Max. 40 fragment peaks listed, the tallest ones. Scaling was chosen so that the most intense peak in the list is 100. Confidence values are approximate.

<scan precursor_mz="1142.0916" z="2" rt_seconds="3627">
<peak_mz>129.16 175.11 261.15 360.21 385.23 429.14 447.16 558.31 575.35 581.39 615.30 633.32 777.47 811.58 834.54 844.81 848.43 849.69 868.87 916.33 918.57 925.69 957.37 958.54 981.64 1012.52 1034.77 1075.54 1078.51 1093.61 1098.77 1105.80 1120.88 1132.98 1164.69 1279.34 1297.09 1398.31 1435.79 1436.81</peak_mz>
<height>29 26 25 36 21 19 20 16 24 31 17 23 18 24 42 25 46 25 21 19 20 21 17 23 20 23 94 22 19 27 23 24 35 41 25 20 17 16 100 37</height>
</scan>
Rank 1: SKPYVSWPSSGGSEPGVPVPLR
P(correct): 0.90
Error: -0.4 ppm; Intensity explained: 49%; Cleavages seen: 10 of 21; Protein's organism: Mus musculus; Precursor neutral mass: 2282.169 Da; Residues whose order the peaks leave open: P3-V5, P8-S10, G11-E14, P15-V17, P18-V19, P20-L21
Fragment annotation:
| m/z | ion |
|---|---|
| 175.11 | y(1) |
| 385.23 | y(3) |
| 558.31 | b(5)-17 |
| 575.35 | b(5) |
| 581.39 | y(5) |
| 811.58 | y(16)^2+ |
| 834.54 | y(8) |
| 848.43 | b(7) |
| 1034.77 | y(20)^2+ |
| 1098.77 | y(21)^2+ |
| 1132.98 | parent-18^2+ |
| 1164.69 | y(12) |
| 1435.79 | y(15) |
| 1436.81 | y(15) 13C |

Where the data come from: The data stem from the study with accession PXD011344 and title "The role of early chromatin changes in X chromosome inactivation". The analysed material came from Mus musculus. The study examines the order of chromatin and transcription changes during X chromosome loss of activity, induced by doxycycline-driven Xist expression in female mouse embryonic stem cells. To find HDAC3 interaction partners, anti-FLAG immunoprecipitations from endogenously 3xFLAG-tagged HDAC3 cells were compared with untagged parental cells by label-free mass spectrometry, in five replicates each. Sample details: strain: TX1072 female embryonic stem cell line or derived clone; material: embryonic stem cell nuclear extract; extract: anti-FLAG immunoprecipitation, on-bead digest. Protease used: trypsin. Peptides were fragmented with HCD and the spectra were recorded on Orbitrap Fusion. Fragment m/z values are accurate only to about 0.5.